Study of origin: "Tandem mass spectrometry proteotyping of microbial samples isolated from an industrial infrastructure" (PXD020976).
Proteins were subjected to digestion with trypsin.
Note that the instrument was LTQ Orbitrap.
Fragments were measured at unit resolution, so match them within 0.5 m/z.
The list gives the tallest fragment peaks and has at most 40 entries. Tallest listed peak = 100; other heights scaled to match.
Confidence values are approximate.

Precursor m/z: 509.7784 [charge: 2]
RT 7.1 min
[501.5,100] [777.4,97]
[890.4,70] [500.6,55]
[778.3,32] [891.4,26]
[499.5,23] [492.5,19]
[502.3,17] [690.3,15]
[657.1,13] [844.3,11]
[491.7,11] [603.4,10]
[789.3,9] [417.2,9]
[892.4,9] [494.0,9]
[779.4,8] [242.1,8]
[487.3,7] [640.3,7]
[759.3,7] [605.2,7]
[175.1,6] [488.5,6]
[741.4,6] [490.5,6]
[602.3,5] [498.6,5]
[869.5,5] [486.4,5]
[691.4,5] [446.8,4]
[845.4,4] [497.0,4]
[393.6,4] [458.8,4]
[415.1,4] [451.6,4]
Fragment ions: 175.1 -> y1 +R, 417.2 -> y3 +LE, 603.4 -> y5 +GE, 690.3 -> y6 +S, 777.4 -> y7 +S, 890.4 -> y8 +L, 242.1 -> b2 +KL, 602.3 -> b6, 844.3 -> b8 +LE, 759.3 -> y7-H2O, 500.6 -> precursor-H2O++, 691.4 -> y6 M+1, 778.3 -> y7 M+1, 845.4 -> b8 M+1, 891.4 -> y8 M+1
Candidate: KLSSGELER
Match confidence: almost certain, 99%
Mass error: -3.2 ppm
Explained intensity: 55%
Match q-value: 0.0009
Neutral mass: 1017.542 Da